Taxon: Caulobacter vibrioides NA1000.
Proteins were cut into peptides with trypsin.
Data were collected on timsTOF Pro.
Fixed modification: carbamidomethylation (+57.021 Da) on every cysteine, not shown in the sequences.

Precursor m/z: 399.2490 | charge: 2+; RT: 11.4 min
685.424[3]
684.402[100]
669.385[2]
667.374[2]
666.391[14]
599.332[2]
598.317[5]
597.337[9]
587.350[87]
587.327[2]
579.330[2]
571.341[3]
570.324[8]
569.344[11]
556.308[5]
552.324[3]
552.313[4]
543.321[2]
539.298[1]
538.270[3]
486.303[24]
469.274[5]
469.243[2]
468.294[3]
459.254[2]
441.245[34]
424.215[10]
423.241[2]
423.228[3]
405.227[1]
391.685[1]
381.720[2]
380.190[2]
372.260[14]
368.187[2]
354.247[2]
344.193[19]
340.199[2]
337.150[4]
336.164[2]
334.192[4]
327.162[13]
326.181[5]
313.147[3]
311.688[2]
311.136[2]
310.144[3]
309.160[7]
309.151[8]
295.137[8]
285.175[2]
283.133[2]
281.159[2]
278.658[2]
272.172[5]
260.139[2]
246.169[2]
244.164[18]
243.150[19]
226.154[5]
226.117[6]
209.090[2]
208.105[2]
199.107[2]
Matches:
1. LPTNKPK: 99%
Modified residues: none | Chemical formula: C36H64N10O10 | Calculated mass: 796.4807 Da | Intensity explained: 70% | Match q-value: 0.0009 | Protein: Uncharacterized protein (CCNA_00398, A0A0H3C6R0) | Organism: Caulobacter vibrioides | Observed mass: 796.483 Da | Residues whose order the peaks leave open: P6-K7
Interpreted peaks: {"int. PT": 199.107, "y2-H2O": 226.154, "y2": 244.164, "y5-H2O(2+)": 285.175, "int. PTN-H2O": 295.137, "int. PTN": 313.147, "int. TNK-H2O": 326.181, "y6-NH3(2+)": 334.192, "int. NKP": 340.199, "int. TNK": 344.193, "y3-H2O": 354.247, "y3": 372.260, "int. PTNK": 441.245, "y4-H2O": 468.294, "y4-NH3": 469.274, "y4": 486.303, "y5-H2O": 569.344, "y5-NH3": 570.324, "y5": 587.350, "y6-H2O": 666.391, "y6-NH3": 667.374, "y6": 684.402}